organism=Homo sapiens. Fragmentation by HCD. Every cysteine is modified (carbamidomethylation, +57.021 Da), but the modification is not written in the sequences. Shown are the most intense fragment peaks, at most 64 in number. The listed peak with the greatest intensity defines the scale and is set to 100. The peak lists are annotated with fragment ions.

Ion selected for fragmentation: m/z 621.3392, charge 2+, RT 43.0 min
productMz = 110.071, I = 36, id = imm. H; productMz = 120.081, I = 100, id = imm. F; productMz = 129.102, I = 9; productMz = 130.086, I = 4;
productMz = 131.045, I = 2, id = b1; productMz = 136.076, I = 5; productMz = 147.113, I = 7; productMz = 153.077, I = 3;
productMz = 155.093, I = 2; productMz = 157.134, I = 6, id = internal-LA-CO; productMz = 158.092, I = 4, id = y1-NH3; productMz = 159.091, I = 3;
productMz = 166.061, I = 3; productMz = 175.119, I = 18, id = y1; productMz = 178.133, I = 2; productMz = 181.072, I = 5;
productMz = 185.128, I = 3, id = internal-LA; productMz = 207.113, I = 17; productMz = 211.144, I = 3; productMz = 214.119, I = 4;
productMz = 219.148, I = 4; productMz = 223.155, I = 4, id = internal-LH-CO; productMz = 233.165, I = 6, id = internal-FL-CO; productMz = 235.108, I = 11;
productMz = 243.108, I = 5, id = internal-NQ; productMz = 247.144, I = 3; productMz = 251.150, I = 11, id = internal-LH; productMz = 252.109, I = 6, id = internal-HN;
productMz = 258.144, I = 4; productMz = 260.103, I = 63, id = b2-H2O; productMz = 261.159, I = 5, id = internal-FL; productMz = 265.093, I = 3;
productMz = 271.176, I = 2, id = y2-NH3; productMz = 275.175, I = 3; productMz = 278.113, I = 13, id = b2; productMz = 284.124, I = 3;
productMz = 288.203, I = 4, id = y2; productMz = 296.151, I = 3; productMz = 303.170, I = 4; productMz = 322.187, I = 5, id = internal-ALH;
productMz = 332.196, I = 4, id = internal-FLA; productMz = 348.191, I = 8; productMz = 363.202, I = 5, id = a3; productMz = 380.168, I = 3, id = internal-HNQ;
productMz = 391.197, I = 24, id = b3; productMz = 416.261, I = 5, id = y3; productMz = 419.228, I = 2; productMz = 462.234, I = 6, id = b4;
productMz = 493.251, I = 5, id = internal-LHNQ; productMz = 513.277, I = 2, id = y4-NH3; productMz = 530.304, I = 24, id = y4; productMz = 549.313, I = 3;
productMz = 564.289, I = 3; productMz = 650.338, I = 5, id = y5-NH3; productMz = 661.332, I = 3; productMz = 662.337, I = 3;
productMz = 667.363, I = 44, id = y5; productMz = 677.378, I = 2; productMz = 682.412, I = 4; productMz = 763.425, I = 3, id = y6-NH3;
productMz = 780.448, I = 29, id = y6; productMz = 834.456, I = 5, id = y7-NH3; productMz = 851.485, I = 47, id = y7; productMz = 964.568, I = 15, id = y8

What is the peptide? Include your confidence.
(+43.01)-SFLALHNQIR
Probability correct: 99%

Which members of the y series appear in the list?
y1, y2, y3, y4, y5, y6, y7 and y8.